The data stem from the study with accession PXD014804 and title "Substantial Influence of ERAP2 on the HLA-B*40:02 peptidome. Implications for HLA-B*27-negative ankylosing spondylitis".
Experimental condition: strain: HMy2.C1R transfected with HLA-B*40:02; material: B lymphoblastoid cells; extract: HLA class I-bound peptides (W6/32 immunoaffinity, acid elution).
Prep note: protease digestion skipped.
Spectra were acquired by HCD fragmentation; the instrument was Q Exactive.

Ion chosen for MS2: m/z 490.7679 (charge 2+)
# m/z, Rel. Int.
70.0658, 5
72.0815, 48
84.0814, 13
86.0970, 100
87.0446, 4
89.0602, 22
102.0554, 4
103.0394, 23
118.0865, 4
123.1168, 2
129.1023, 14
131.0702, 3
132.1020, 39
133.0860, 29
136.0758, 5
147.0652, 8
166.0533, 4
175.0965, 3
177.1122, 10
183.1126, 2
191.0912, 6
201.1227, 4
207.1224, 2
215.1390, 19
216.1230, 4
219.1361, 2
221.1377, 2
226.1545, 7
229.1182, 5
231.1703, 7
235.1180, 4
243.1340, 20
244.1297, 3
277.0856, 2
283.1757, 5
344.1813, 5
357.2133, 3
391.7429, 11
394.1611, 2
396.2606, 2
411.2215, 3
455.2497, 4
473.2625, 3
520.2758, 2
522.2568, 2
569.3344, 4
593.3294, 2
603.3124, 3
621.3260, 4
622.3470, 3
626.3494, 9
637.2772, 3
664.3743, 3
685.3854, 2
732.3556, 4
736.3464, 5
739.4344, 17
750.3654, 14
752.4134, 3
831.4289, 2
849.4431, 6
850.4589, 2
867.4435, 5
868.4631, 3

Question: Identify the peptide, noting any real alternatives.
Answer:
1. IDKYTEVL (99%)

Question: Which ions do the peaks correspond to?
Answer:
* 72.08 = immonium V
* 84.08 = immonium K-17
* 86.10 = immonium L/I
* 102.06 = immonium E
* 132.10 = y1
* 136.08 = immonium Y
* 201.12 = a2
* 229.12 = b2
* 231.17 = y2
* 244.13 = DK internal
* 357.21 = b3
* 394.16 = YTE internal
* 520.28 = b4
* 522.26 = KYTE internal
* 593.33 = a5
* 603.31 = b5-18
* 621.33 = b5
* 732.36 = b6-18
* 750.37 = b6
* 752.41 = y6
* 831.43 = b7-18
* 849.44 = b7
* 867.44 = y7

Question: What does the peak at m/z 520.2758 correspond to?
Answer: The ion at m/z 520.2758 is b4, corresponding to the first 4 residues (IDKY), charge 1+.

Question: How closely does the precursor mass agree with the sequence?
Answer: The theoretical value, m/z 490.7686, yields a relative error of -1.4 ppm.

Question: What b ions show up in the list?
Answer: b2, b3, b4, b5, b6 and b7.